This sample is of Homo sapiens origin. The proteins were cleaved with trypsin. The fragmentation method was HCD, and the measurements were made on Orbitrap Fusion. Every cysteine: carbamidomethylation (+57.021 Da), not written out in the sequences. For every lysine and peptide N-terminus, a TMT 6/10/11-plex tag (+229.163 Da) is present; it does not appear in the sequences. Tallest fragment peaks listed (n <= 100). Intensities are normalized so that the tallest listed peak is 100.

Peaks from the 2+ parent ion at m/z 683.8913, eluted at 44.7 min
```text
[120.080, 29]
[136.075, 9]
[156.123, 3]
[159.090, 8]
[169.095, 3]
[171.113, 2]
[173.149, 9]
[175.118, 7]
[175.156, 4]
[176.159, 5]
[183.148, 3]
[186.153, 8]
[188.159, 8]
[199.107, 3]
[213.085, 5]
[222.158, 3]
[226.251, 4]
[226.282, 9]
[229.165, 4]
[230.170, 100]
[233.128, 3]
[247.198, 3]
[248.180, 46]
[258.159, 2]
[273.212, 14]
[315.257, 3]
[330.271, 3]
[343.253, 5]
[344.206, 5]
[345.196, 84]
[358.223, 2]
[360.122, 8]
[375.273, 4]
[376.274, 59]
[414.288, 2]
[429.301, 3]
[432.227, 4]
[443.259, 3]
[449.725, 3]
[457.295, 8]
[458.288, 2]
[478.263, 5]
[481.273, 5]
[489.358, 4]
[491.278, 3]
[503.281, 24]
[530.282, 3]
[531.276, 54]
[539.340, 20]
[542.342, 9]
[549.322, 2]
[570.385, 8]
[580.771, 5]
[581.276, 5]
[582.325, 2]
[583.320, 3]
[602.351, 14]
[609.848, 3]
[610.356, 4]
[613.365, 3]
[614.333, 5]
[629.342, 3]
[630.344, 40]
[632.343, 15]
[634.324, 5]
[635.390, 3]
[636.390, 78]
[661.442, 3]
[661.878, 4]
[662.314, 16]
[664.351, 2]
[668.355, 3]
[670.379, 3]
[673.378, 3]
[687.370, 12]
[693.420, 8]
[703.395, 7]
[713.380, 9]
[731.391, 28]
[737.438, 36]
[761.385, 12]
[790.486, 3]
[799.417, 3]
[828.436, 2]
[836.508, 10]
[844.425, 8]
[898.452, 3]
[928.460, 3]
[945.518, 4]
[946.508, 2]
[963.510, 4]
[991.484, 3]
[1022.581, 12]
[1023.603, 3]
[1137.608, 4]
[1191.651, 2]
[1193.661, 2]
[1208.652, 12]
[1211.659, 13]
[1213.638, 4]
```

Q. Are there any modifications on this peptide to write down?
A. No, none to report.

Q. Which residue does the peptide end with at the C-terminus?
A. K, lysine.

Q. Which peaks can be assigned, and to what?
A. 376.274 is y(1) +K, 539.340 is y(2) +Y, 636.390 is y(3) +P, 737.438 is y(4) +T, 836.508 is y(5) +V, 1022.581 is y(6) +W, 345.196 is b(1) +D, 531.276 is b(2) +W, 630.344 is b(3) +V, 731.391 is b(4) +T, 828.436 is b(5) +P, 713.380 is b(4)-H2O, 503.281 is a(2), 602.351 is a(3), 703.395 is a(4), 171.113 is TP-CO internal, 199.107 is TP internal, 136.075 is immonium Y, 159.090 is immonium W, 230.170 is tag ion

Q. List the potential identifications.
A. DWVTPYK (0.99)

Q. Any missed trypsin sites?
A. None present.